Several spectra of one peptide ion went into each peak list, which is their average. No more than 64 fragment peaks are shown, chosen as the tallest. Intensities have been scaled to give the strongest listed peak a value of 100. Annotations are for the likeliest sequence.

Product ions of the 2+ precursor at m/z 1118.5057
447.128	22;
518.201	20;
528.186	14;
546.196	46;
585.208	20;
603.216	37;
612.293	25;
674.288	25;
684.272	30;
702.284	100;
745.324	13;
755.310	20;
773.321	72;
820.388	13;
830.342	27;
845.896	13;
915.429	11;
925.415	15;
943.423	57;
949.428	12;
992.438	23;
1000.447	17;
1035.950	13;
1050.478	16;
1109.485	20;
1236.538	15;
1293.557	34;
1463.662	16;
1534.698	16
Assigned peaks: 447.13: b4+ | 518.20: a5+ | 528.19: b5-H2O+ | 546.20: b5+ | 585.21: b6-H2O+ | 603.22: b6+ | 612.29: y5+ | 674.29: a7+ | 684.27: b7-H2O+ | 702.28: b7+ | 745.32: a8+ | 755.31: b8-H2O+ | 773.32: b8+ | 820.39: y7+ | 830.34: b9+ | 845.90: y17++ | 915.43: a10+ | 925.42: b10-H2O+ | 943.42: b10+ | 949.43: y8+ | 992.44: b20++ | 1000.45: b11+ | 1035.95: b21++ | 1050.48: y9+ | 1109.49: precursor-H2O++ | 1236.54: y11+ | 1293.56: y12+ | 1463.66: y14+ | 1534.70: y15+
Putative peptide: SEDDVGVAGLGGETEAHPYVSF (0.99)
Formula: C97H142N24O37
Share of listed intensity explained: 100%
Bonds covered: 14 of 21
Stretches of unproven order: S1-D4, G12-E13, A16-H17, P18-V20

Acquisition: The specimen is from Zea mays. Fragment ions were generated by CID.